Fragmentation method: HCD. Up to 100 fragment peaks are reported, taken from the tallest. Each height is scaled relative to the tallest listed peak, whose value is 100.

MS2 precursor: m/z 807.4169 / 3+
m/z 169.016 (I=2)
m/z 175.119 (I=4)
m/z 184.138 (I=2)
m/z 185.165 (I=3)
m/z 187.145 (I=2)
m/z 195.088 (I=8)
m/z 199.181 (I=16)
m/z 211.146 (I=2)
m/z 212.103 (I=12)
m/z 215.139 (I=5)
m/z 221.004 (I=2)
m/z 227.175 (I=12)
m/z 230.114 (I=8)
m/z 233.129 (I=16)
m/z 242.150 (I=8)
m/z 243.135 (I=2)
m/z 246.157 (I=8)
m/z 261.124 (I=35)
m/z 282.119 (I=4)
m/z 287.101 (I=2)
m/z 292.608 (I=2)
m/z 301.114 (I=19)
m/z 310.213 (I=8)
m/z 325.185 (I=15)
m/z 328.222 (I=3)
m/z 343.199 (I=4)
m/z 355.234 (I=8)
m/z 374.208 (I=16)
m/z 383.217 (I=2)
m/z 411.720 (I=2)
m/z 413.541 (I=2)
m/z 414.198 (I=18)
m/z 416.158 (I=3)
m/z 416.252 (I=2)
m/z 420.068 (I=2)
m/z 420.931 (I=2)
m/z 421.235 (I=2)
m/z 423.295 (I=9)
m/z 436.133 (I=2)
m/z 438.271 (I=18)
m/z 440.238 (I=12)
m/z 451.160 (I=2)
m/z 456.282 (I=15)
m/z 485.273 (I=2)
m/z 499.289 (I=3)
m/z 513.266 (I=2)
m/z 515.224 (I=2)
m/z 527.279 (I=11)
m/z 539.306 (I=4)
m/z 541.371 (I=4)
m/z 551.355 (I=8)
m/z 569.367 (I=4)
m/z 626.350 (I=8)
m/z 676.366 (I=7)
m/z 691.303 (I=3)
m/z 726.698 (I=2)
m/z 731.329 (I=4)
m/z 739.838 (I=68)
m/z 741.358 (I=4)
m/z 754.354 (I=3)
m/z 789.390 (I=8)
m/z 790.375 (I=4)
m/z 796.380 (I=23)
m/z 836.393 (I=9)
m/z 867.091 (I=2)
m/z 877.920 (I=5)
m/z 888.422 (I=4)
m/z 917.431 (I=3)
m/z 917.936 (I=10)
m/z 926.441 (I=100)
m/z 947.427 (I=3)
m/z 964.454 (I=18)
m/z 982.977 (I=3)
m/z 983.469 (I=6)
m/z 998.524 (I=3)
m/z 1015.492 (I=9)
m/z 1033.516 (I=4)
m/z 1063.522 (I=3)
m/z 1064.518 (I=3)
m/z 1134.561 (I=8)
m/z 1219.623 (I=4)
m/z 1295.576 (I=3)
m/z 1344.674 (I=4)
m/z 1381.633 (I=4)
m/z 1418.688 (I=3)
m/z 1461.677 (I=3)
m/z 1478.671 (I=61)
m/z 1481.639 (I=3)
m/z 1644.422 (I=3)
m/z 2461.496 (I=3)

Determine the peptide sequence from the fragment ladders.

From precursor m/z 807.4169 and charge 3+, the neutral mass comes to 2419.229 Da.

From the C-terminus, the y series, with water plus one proton (19.018) as its origin:
y1 175.119: +156.101 = R
y2 246.157: +71.038 = A
y3 383.217: +137.060 = H
y4 440.238: +57.021 = G
y5 539.306: +99.068 = V
y6 676.366: +137.060 = H
y7 836.393: +160.027 = C(+57.02)
y8 964.454: +128.061 = Q
y9 1063.522: +99.068 = V
y10 1134.561: +71.039 = A
y12 1381.633: +247.072 = a gap that could be C(+57.02) + S
y13 1478.671: +97.038 = P
What remains between the final y ion and the whole peptide (MH+)? 941.57 = a gap that this step does not resolve

The b ions, taken from the N-terminus, build up from a proton (1.007):
b2 227.175: +226.168 = perhaps L/I + L/I
b3 355.234: +128.059 = Q
b4 456.282: +101.048 = T
b5 569.367: +113.085 = L/I

Across the two ladders, b 569.367 to the complement of y 1478.671: 373.21 = a gap that this step does not resolve

These steps get as far as [gap 226.168]QTL[gap 373.21]P[gap 247.072]AVQC(cam)HVGHAR, leaving the gaps open. L = Leu or Ile.

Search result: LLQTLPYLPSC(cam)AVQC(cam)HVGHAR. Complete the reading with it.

The gap of 226.168 is LL, calculated 226.168.
The gap of 373.21 is PYL, calculated 373.200.
The gap of 247.072 is SC(cam), calculated 247.063.
The whole peptide comes to 2419.225 Da, against 2419.229 measured.

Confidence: 0.99
Assignments: 175.119: y1 | 246.157: y2 | 383.217: y3 | 440.238: y4 | 539.306: y5 | 676.366: y6 | 836.393: y7 | 964.454: y8 | 1063.522: y9 | 1134.561: y10 | 1381.633: y12 | 691.303: y12++ | 1478.671: y13 | 739.838: y13++ | 796.380: y14++ | 877.920: y15++ | 926.441: y16++ | 982.977: y17++ | 1033.516: y18++ | 227.175: b2 | 355.234: b3 | 456.282: b4 | 569.367: b5 | 947.427: y8-NH3 | 731.329: y13-NH3++ | 917.431: y16-H2O++ | 917.936: y16-NH3++ | 438.271: b4-H2O | 551.355: b5-H2O | 199.181: a2 | 541.371: a5 | 187.145: int. TL-CO | 195.088: int. GH | 211.146: int. LP | 212.103: int. QT-H2O | 215.139: int. TL | 230.114: int. QT | 233.129: int. PY-CO | 242.150: int. LQ | 261.124: int. PY | 325.185: int. LQT-H2O | 343.199: int. LQT | 374.208: int. LPY | 416.158: int. PSC(cam)A | 1064.518: y9 isotope